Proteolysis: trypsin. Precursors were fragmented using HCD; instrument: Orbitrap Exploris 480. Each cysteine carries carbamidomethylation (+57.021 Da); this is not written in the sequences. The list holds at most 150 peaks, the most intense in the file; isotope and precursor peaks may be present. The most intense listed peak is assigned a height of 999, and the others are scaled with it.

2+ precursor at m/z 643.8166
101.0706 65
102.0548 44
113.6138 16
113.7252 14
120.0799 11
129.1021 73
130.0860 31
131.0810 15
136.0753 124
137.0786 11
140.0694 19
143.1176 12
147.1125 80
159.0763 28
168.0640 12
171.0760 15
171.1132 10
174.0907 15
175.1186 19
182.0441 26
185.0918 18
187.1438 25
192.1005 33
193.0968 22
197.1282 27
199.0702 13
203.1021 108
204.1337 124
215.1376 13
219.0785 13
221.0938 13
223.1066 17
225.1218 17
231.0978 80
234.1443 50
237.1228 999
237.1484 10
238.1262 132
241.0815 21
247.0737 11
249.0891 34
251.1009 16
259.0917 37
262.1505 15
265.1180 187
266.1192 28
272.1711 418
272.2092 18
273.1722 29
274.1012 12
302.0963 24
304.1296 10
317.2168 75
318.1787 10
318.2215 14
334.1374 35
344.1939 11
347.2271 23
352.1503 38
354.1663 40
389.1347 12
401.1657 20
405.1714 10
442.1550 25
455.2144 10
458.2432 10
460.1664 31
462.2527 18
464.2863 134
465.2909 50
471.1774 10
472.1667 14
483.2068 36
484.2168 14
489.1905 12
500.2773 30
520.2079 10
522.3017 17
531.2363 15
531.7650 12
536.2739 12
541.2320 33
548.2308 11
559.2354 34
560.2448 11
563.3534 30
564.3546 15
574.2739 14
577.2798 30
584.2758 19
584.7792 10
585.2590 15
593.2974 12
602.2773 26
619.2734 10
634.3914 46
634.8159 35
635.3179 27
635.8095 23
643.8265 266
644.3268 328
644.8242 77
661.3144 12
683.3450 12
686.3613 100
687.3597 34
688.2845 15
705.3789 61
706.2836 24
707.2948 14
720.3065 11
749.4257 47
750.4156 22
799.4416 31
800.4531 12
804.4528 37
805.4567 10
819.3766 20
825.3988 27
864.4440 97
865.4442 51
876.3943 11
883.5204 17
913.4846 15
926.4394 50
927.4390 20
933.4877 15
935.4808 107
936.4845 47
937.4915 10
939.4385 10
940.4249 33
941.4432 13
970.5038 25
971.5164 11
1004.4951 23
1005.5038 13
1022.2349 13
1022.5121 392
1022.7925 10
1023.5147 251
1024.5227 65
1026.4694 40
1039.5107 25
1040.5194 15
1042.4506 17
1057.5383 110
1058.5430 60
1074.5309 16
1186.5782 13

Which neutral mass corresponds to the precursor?
1285.619 Da, calculated as (m/z − 1.00728) × 2.

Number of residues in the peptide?
12 residues long.

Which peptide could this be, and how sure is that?
TYSADDAVFLGK
How sure: confident, 99%

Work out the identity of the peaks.
120.0799 [Imm-F]; 129.1021 [y(1)-H2O]; 130.0860 [y(1)-NH3]; 131.0810 [SA-CO internal]; 136.0753 [Imm-Y]; 137.0786 [Imm-Y isotope]; 143.1176 [AV-CO internal]; 147.1125 [y(1)]; 159.0763 [SA internal]; 171.1132 [AV internal]; 204.1337 [y(2)]; 223.1066 [YS-CO internal]; 237.1228 [a(2)]; 238.1262 [a(2) isotope]; 251.1009 [YS internal]; 265.1180 [b(2)]; 266.1192 [b(2) isotope]; 274.1012 [SAD internal]; 302.0963 [ADD internal]; 317.2168 [y(3)]; 318.1787 [AVF internal]; 318.2215 [y(3) isotope]; 334.1374 [b(3)-H2O]; 352.1503 [b(3)]; 401.1657 [DDAV internal]; 405.1714 [b(4)-H2O]; 464.2863 [y(4)]; 465.2909 [y(4) isotope]; 520.2079 [b(5)-H2O]; 563.3534 [y(5)]; 564.3546 [y(5) isotope]; 593.2974 [y(11) 2+]; 634.3914 [y(6)]; 634.8159 [prec-H2O 2+]; 635.3179 [prec-H2O 2+ isotope]; 864.4440 [y(8)]; 865.4442 [y(8) isotope]; 935.4808 [y(9)]; 936.4845 [y(9) isotope]; 937.4915 [y(9) 2nd isotope]; 1004.4951 [y(10)-H2O]; 1005.5038 [y(10)-H2O isotope]; 1022.5121 [y(10)]; 1023.5147 [y(10) isotope]; 1024.5227 [y(10) 2nd isotope]

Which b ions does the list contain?
b2 and b3.

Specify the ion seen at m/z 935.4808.
The peak at m/z 935.4808 comes from y(9), that is, the last 9 residues (ADDAVFLGK), charge 1+.

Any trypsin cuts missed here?
Missed cleavages: none.